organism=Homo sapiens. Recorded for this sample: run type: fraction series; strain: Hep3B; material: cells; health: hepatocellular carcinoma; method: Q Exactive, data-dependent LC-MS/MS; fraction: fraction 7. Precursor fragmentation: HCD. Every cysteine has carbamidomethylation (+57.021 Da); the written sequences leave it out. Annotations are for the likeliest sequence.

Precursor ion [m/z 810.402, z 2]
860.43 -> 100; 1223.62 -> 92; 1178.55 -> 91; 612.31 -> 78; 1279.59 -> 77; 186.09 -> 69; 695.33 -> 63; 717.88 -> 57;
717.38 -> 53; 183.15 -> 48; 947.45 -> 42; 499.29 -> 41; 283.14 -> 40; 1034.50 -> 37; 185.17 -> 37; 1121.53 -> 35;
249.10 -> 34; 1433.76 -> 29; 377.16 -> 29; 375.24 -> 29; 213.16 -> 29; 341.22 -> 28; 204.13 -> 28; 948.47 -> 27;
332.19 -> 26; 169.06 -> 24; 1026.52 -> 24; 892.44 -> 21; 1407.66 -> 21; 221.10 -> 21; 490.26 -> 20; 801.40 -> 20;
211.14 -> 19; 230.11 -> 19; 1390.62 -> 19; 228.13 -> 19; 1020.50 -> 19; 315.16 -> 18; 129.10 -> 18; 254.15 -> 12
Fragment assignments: 375.24 y(3) | 490.26 y(4) | 860.43 y(7) | 947.45 y(8) | 1034.50 y(9) | 1121.53 y(10) | 1178.55 y(11) | 1279.59 y(12) | 1407.66 y(13) | 213.16 b(2) | 341.22 b(3) | 499.29 b(5) | 1390.62 y(13)-NH3 | 695.33 y(13)-H2O 2+ | 185.17 a(2) | 801.40 prec-H2O 2+ | 228.13 internal-VQ | 230.11 internal-QT
Suggested sequence: LVQTGSSSPCLDLSR
Confidence: 90%
Next best: none
Mods: only the fixed ones | Elemental formula: C66H114N20O25S | Theoretical neutral mass: 1618.7985 Da | Explained intensity: 48% | Bond coverage: 9 of 14 | Neutral mass: 1618.789 Da | Residues whose order the peaks leave open: L1-V2, P9-L11, L13-R15
Looks chimeric with: GQPLPDHLQMAVQGK (2+), giving 186.09 b(2) | 204.13 y(2) | 283.14 b(3) | 332.19 y(3) | 1223.62 y(11) | 1433.76 y(13)